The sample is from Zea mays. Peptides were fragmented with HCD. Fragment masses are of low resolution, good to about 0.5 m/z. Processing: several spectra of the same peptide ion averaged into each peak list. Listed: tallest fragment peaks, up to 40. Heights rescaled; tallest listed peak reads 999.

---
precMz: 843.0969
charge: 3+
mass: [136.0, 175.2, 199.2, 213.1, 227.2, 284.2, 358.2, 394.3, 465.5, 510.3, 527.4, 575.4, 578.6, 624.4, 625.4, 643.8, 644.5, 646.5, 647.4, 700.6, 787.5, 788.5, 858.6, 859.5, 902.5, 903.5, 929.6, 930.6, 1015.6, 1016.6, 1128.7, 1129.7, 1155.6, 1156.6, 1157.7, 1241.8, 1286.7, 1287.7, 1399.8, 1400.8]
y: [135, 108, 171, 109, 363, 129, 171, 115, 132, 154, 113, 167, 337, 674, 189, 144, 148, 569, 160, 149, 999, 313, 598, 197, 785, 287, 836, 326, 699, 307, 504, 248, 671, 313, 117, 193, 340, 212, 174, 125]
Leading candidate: RAFSIAPDAPEMLLLDYPSHQR
P(correct): 99%
Competing matches: none in contention
Modified residues: none
Elemental formula: C113H175N31O33S
Theoretical neutral mass: 2526.2689 Da
Explained intensity: 91%
Bonds covered: 13 of 21
Order not fixed by the main ion series: R1-I5, P7-D8, P10-E11, S19-Q21
Annotation: [(787.5, "y_6"), (929.6, "b_9"), (902.5, "y_7"), (1015.6, "y_8"), (624.4, "y_5"), (1155.6, "b_11"), (858.6, "b_8"), (646.5, "b_6"), (1128.7, "y_9"), (1286.7, "b_12"), (578.6, "b_11++"), (930.6, "b_9 13C"), (788.5, "y_6 13C"), (1156.6, "b_11 13C"), (1016.6, "y_8 13C"), (903.5, "y_7 13C"), (1129.7, "y_9 13C"), (1287.7, "b_12 13C"), (859.5, "b_8 13C"), (1241.8, "y_10"), (625.4, "y_5 13C"), (1399.8, "b_13"), (358.2, "b_3-NH3"), (575.4, "b_5"), (647.4, "b_6 13C"), (510.3, "y_4-NH3"), (700.6, "b_13++"), (643.8, "b_12++"), (465.5, "b_9++"), (1400.8, "b_13 13C"), (394.3, "y_6++"), (527.4, "y_4"), (175.2, "y_1")]